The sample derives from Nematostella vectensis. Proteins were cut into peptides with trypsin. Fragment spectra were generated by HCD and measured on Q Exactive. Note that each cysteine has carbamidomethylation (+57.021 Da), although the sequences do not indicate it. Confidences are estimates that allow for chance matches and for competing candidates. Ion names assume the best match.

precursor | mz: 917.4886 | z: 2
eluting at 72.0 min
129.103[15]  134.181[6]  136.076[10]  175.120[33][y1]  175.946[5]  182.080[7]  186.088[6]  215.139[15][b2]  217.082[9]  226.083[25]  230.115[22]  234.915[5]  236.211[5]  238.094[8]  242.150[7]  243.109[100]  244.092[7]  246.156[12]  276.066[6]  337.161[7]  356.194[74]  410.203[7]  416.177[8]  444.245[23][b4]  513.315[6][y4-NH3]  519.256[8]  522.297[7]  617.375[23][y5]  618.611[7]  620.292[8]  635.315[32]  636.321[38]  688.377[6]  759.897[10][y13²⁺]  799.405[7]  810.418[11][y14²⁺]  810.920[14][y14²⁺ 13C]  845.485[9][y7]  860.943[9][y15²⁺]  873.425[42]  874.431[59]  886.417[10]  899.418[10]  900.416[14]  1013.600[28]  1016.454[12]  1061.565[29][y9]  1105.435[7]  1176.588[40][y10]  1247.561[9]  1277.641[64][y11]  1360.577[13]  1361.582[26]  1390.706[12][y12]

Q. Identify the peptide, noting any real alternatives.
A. LTTQLTDSELDSNKLR, probability 99%

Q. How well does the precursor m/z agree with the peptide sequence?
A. Calculation gives m/z 917.4813, hence an error of +8.0 ppm.

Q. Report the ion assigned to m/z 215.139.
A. The ion b2 gives the peak at m/z 215.139; it corresponds to the first 2 residues (LT), charge 1+.